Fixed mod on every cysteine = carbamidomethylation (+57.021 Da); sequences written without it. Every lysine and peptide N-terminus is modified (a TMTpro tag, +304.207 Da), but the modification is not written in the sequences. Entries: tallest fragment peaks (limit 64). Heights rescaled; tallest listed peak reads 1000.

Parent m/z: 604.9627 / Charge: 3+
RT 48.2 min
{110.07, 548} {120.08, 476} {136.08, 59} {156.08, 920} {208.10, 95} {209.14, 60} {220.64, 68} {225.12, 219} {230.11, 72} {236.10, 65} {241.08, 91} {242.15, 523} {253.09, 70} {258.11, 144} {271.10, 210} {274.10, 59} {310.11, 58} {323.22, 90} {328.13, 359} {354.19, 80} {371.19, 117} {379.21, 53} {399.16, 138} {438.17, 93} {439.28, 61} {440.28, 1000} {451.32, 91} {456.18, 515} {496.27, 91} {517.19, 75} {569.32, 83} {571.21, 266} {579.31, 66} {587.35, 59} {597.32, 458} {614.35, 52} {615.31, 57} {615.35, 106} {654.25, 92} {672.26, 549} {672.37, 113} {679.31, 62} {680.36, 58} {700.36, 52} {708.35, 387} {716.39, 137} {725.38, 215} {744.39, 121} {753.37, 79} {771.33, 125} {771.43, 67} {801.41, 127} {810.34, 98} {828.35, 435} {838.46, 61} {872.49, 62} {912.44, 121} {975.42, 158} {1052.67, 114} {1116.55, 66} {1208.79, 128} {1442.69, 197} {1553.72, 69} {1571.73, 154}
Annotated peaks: 156.08 [y1 +H], 271.10 [y2 +D], 328.13 [y3 +G], 399.16 [y4 +A], 456.18 [y5 +G], 571.21 [y6 +D], 672.26 [y7 +T], 771.33 [y8 +V], 828.35 [y9 +G], 975.42 [y10 +F], 838.46 [b4], 253.09 [y2-18], 310.11 [y3-18], 438.17 [y5-18], 654.25 [y7-18], 810.34 [y9-18], 230.11 [internal QE-28], 258.11 [internal QE], 274.10 [internal TDG], 110.07 [immonium H], 120.08 [immonium F], 136.08 [immonium Y]
Plausible peptides:
#1 LQEYFGVTDGAGDH (99%)
Modified residues: only the fixed ones | Elemental formula: C74[13C]7H118N18[15N]2O27 | Error: +0.7 ppm | Bond coverage: 10 of 13 | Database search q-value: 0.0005 | Source protein: Inosine triphosphate pyrophosphatase (Itpa, D3ZW55) | Organism: Rattus norvegicus | Precursor neutral mass: 1811.866 Da

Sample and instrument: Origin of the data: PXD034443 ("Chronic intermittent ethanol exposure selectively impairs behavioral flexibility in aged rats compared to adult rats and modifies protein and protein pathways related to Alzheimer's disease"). This one is from Rattus norvegicus. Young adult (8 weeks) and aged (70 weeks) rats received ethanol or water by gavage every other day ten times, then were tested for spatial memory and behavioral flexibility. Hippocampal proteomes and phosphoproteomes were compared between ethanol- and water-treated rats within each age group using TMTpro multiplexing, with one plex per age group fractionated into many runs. Sample details: material: hippocampus; time: young adult (8 weeks old at start); tmt mix: ethanol gavage and water gavage rats; fraction: 23. The proteins underwent trypsin digestion. These spectra were measured on Q Exactive HF.